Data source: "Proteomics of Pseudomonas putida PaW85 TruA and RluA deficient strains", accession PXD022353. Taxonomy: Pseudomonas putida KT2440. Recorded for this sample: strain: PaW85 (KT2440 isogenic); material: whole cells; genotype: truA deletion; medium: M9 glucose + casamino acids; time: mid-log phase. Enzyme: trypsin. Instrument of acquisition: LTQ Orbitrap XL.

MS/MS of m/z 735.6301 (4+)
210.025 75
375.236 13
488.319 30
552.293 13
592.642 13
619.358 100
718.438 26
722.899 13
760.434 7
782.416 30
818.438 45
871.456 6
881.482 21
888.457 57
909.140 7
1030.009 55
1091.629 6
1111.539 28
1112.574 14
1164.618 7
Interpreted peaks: {"375.24": "y3+", "488.32": "y4+", "619.36": "y5+", "718.44": "y6+", "881.48": "y7+", "1164.62": "y10+", "782.42": "b13++", "888.46": "b15++", "592.64": "b15+++", "1030.01": "b18++", "1111.54": "b19++"}
Leading candidate: NTLIDKRPQRPEDPDPGEYVMLSIR 90%
Formula: C127H207N37O41S
Theoretical neutral mass: 2938.4971 Da
Matched intensity: 67%
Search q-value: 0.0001